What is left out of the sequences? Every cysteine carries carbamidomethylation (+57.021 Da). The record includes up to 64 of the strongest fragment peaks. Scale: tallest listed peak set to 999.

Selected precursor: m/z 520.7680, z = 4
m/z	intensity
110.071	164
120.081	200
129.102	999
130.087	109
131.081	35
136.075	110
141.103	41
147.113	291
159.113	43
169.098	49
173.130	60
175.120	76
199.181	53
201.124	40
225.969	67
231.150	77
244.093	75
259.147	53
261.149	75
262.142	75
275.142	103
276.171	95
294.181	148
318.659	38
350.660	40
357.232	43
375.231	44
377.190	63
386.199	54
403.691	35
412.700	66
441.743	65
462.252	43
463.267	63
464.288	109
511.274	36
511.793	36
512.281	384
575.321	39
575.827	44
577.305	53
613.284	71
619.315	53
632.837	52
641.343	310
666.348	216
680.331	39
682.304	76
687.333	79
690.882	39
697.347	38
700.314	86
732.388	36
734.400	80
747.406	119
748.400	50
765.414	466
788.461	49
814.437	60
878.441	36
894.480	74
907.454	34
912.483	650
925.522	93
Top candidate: ALHSGM[+15.9949]SVDQIHQLTAIDK - 0.90
Elemental formula: C88H146N26O30S | Matched intensity: 38% | Backbone bonds with an ion: 8 of 18 | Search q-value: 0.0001 | Precursor neutral mass: 2079.043 Da | Residues whose order the peaks leave open: A1-M6, D9-I11, Q13-A16
Peak annotations: {"y1": 147.113, "y2": 262.142, "y3": 375.231, "y7": 788.461, "y8": 925.522, "y8^2+": 463.267, "y11^2+": 641.343, "y12^2+": 690.882, "y13^2+": 734.400, "b6": 613.284, "b7": 700.314, "b7^2+": 350.660, "y1-H2O": 129.102, "y1-NH3": 130.087, "y10-NH3^2+": 575.321, "y11-NH3^2+": 632.837, "b7-H2O": 682.304, "Imm-H": 110.071, "y10-NH3^2+ iso1": 575.827}
Looks chimeric with: KFVSDGIFK/2 at m/z 520.79, with b2 276.171, y4 464.288, b5 577.305, y6 666.348, b7 747.406, b8 894.480

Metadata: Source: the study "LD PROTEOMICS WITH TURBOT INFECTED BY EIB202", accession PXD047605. The origin of the sample is Scophthalmus maximus. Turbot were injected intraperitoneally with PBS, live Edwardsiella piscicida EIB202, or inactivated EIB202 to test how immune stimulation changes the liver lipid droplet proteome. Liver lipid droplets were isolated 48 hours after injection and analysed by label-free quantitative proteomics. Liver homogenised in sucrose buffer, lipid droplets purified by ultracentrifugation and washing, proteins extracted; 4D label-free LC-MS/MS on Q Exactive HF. Recorded for this sample: material: liver lipid droplets; time: 48 hours post-injection; treatment: PBS injection (control). The protein sample was treated with trypsin for digestion. Instrument: Q Exactive HF, HCD.